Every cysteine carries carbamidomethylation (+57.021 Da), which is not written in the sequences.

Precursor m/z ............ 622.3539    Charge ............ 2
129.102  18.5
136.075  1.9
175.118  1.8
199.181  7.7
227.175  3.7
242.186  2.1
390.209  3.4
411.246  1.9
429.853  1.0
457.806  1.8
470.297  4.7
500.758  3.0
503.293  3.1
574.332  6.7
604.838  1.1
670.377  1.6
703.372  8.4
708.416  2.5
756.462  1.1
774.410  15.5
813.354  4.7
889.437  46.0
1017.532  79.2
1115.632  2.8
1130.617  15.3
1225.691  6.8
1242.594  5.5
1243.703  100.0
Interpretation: LLKDAEALSQR - firm
Chemical formula: C53H94N16O18; Bond coverage: 9 of 10; Protein match: Myosin-10 (MYH10, P35580); Position in protein: 1397-1407; Residues the ladder does not order: S9-Q10
Ions assigned: {"y1 +R": 175.118, "y3 +SQ": 390.209, "y4 +L": 503.293, "y5 +A": 574.332, "y6 +E": 703.372, "y7 +A": 774.410, "y8 +D": 889.437, "y9 +K": 1017.532, "y10 +L": 1130.617, "b2 +LL": 227.175, "b4 +KD": 470.297, "b6 +AE": 670.377, "y9-17(2+)": 500.758, "a2": 199.181, "p": 1243.703, "int(LK)": 242.186}

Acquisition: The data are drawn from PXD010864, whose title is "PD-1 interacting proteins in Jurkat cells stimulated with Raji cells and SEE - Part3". Source species: Homo sapiens. Affinity purification-mass spectrometry of Twin-Strep-tagged PD-1 expressed in Jurkat T cells to define the PD-1 interactome after contact with Raji B cells, with or without PD-L1 and the superantigen SEE. Cells were lysed before or 2 and 5 min after contact, with untagged PD-1 Jurkat cells as specificity controls, in three biological replicates. The runs here are peak lists from data-dependent runs used for spectral library building. Conditions of this sample: strain: Jurkat T cells with Raji B cells; material: cell lysate; extract: Strep-Tactin affinity purification of PD-1 complexes. Cleavage enzyme: trypsin. Recorded on Orbitrap Fusion Lumos. Where isotope peaks gave a fragment's charge, it was converted to its singly charged m/z.